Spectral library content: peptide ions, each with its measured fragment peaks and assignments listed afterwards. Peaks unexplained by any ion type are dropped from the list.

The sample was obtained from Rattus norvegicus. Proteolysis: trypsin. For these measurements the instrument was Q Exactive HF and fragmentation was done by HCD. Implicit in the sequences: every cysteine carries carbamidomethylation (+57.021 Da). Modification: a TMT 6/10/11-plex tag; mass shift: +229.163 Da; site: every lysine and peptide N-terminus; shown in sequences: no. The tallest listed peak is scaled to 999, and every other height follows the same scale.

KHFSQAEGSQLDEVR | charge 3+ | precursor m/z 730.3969
110.071	301	imm H
158.092	219	y1-NH3
175.119	828	y1
230.171	858	tag ion
274.187	999	y2
362.748	298	b2²⁺
403.228	755	y3
436.282	354	b3²⁺
543.830	186	b5²⁺
579.344	355	b6²⁺
587.433	231	b1
643.871	440	b7²⁺
724.729	525	prec-NH3³⁺
779.922	291	b10²⁺
893.982	530	b12²⁺
903.455	622	y8
958.498	453	b13²⁺
1032.492	240	y9
1103.545	283	y10
1318.622	272	y12
ID confidence: 99%

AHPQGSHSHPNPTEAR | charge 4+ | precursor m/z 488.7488
110.072	988	imm H
112.087	70	imm R-NH3
175.119	430	y1
184.107	153	int PN-CO
197.104	54	int SH-CO
198.123	54	int PQ-CO
212.103	381	int PN
219.636	72	b2²⁺
225.097	94	int SH
226.118	172	int PQ
230.169	123	tag ion
246.156	304	y2
273.211	76	a1
287.155	78	y5²⁺
301.208	361	b1
390.202	65	b9³⁺
392.704	264	y7²⁺
410.270	288	a2
438.267	999	b2
461.239	58	y8²⁺
472.745	181	b7²⁺
476.242	104	y4
505.573	128	y14³⁺
507.261	229	b8-H2O²⁺
516.262	99	b8²⁺
555.285	63	y5-H2O
556.276	58	y5-NH3
573.299	921	y5
575.786	77	b9-H2O²⁺
584.790	63	b9²⁺
636.288	74	y12-H2O²⁺
645.302	214	y12²⁺
687.337	184	y6
700.819	83	y13-NH3²⁺
709.325	58	y13²⁺
784.399	571	y7
807.420	52	b6
921.462	55	y8
ID confidence: 99%